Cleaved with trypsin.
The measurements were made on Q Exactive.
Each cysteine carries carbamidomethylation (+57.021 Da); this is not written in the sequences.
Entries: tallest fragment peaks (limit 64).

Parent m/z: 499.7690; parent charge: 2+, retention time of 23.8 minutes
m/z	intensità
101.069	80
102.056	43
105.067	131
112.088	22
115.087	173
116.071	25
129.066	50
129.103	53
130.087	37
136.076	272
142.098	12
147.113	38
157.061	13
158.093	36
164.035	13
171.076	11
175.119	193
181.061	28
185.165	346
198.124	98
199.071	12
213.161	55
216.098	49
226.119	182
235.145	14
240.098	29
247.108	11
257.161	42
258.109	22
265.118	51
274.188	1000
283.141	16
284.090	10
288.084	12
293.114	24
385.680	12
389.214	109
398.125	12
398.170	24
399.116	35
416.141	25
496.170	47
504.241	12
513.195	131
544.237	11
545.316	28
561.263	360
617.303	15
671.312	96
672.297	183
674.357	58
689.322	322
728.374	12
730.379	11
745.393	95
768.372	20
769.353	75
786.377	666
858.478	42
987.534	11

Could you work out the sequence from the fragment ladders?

The 2+ precursor at m/z 499.7690 corresponds to a neutral mass of 997.523 Da.

y series (read from the C-terminus; start 19.018, water plus a proton):
y1 175.119: +156.101 = R
y2 274.188: +99.069 = V
y3 389.214: +115.026 = D
y4 504.241: +115.027 = D
y5 561.263: +57.022 = G
y6 689.322: +128.059 = Q
y7 786.377: +97.055 = P
MH+ - last y ion: 212.15 = a mass that would fit L/I + V

Together the steps give [212.15 Da]PQGDDVR, with each open stretch written as its mass.

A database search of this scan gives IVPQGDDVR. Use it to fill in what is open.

IV accounts for the 212.15 gap (calc. 212.152).
The whole peptide comes to 997.519 Da, against 997.523 measured.

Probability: 99%
Peak identities: R-NH3 immonium 112.088, y1-NH3+ 158.093, y1+ 175.119, a2+ 185.165, internal PQ-CO 198.124, b2+ 213.161, internal PQ 226.119, y2-NH3+ 257.161, y2+ 274.188, internal PQG 283.141, internal GDD 288.084, y3+ 389.214, internal PQGD 398.170, internal QGDD 416.141, y4+ 504.241, internal PQGDD 513.195, y5-NH3+ 544.237, y5+ 561.263, y6-H2O+ 671.312, y6-NH3+ 672.297, y6+ 689.322, y7-H2O+ 768.372, y7-NH3+ 769.353, y7+ 786.377
Probable second peptide in the scan: SQYEQLAEQNRK (3+), giving y1+ 147.113, b2+ 216.098, y4+ 545.316, y5+ 674.357, y6+ 745.393, y7+ 858.478